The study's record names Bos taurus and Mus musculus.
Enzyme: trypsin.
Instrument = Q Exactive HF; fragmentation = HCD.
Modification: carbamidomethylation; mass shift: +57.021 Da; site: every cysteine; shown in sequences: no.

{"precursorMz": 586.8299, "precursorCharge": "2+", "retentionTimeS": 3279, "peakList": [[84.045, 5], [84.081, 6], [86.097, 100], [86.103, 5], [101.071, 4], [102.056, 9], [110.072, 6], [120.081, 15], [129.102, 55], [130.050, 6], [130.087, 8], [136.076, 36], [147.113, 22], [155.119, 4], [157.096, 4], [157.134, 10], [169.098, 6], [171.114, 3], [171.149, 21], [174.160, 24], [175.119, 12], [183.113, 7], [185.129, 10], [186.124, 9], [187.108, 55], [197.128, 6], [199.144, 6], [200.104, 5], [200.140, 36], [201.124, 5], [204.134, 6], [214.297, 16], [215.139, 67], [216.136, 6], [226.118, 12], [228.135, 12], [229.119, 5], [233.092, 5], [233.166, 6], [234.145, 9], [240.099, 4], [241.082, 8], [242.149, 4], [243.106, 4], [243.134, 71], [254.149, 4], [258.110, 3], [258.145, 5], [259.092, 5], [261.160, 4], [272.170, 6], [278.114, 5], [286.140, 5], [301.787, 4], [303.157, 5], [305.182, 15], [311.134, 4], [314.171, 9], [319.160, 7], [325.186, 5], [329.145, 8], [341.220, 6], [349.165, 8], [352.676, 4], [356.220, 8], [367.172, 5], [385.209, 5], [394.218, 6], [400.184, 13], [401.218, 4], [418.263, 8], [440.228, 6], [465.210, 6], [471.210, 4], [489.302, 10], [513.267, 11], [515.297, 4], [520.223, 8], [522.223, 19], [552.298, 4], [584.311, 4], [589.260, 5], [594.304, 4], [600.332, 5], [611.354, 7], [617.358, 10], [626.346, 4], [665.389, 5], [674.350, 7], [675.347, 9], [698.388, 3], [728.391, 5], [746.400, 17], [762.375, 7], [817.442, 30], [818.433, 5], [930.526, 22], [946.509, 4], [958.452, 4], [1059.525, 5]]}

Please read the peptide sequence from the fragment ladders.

The 2+ precursor at m/z 586.8299 corresponds to a neutral mass of 1171.645 Da.

y ladder, read from the C-terminal end, beginning with water plus a proton (19.018):
y1 147.113: +128.095 = K
y2 234.145: +87.032 = S
y3 305.182: +71.037 = A
y4 418.263: +113.081 = L/I
y5 489.302: +71.039 = A
y6 617.358: +128.056 = Q
y7 746.400: +129.042 = E
y8 817.442: +71.042 = A
y9 930.526: +113.084 = L/I
MH+ exceeds the last y ion by 242.13, corresponding to a gap, perhaps E + L/I, or K + N

b ladder, read from the N-terminal end, beginning with a proton (1.007):
b2 243.134: +242.127 = a gap, perhaps E + L/I, or K + N
b3 356.220: +113.086 = L/I

Putting the steps together: (242.127 Da)LAEQALASK. This is not a full sequence. L = Leu or Ile.

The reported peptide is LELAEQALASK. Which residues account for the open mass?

The gap of 242.127 is LE, calculated 242.127.
The whole peptide comes to 1171.645 Da, against 1171.645 measured.

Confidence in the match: 0.99
Peaks accounted for: {"Imm-E-H2O": 84.045, "Imm-K-NH3": 84.081, "Imm-L/I": 86.097, "Imm-Q": 101.071, "Imm-E": 102.056, "y(1)-H2O": 129.102, "y(1)-NH3": 130.087, "y(1)": 147.113, "a(2)": 215.139, "y(2)-H2O": 216.136, "y(2)": 234.145, "b(2)": 243.134, "y(3)": 305.182, "internal AEQ-H2O": 311.134, "internal ELA": 314.171, "internal AEQ": 329.145, "b(3)": 356.220, "internal AEQA": 400.184, "y(4)": 418.263, "y(5)": 489.302, "y(6)-NH3": 600.332, "y(6)": 617.358, "y(7)-H2O": 728.391, "y(7)": 746.400, "y(8)": 817.442, "y(9)": 930.526}